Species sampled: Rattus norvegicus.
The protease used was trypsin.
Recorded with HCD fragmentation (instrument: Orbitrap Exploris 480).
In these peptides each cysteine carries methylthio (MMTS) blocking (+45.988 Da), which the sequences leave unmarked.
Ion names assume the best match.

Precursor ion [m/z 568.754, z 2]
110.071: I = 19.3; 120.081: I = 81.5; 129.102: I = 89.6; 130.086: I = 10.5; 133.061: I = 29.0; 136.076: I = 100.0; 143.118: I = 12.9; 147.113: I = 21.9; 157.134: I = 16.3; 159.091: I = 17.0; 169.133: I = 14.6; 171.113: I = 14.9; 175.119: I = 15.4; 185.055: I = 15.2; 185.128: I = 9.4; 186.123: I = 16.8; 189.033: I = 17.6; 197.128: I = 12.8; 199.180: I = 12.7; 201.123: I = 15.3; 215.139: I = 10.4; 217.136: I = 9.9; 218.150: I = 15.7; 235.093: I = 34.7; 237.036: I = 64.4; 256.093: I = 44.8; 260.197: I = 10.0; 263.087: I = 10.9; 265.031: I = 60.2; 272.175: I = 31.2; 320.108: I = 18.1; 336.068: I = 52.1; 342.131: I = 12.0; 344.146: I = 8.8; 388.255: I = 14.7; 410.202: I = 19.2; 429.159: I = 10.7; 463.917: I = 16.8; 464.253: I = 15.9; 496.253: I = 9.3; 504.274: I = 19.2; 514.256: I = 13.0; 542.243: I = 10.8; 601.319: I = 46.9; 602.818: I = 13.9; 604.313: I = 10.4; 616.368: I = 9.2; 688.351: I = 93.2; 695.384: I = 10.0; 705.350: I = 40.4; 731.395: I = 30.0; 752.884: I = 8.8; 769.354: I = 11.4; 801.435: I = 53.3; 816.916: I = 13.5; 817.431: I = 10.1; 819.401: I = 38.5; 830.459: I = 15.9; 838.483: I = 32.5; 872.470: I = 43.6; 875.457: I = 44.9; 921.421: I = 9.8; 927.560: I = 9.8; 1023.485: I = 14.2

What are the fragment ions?
129.10 = y1-H2O, 130.09 = y1-NH3, 147.11 = y1, 237.04 = a2, 260.20 = y2, 265.03 = b2, 336.07 = b3, 342.13 = int(PDE), 429.16 = int(SPDE), 601.32 = y5, 688.35 = y6, 801.44 = y7, 872.47 = y8

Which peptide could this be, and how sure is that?
#1 DCALSPDELK 99%

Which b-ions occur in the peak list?
b2 and b3.

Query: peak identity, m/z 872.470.
Peak at m/z 872.470, assigned y8: the last 8 residues (ALSPDELK), charge 1+.